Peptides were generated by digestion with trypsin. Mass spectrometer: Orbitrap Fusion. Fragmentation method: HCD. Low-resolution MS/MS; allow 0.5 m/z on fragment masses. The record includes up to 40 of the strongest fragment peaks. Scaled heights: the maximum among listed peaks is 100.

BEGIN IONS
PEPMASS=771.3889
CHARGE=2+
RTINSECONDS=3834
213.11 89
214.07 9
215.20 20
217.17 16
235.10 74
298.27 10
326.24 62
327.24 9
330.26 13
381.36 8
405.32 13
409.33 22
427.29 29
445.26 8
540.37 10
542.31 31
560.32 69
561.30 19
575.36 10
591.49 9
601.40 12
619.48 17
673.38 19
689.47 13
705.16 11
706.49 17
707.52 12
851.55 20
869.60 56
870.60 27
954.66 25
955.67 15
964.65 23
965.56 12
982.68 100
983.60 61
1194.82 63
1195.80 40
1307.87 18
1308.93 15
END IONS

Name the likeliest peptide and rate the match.
KFETLSYLPDLTD
Reliability: 99%

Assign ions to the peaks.
235.10 (y2) | 560.32 (y5) | 673.38 (y6) | 405.32 (b3) | 619.48 (b5) | 706.49 (b6) | 869.60 (b7) | 982.68 (b8) | 540.37 (b9^2) | 1194.82 (b10) | 1307.87 (b11) | 705.16 (b12^2) | 217.17 (y2-H2O) | 330.26 (y3-H2O) | 445.26 (y4-H2O) | 601.40 (b5-H2O) | 689.47 (b6-NH3) | 851.55 (b7-H2O) | 964.65 (b8-H2O) | 591.49 (a5) | 954.66 (a8) | 561.30 (y5 isotope) | 870.60 (b7 isotope) | 965.56 (b8-H2O isotope) | 983.60 (b8 isotope) | 1195.80 (b10 isotope) | 1308.93 (b11 isotope)

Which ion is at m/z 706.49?
m/z 706.49 = b6; the first 6 residues (KFETLS), charge 1+.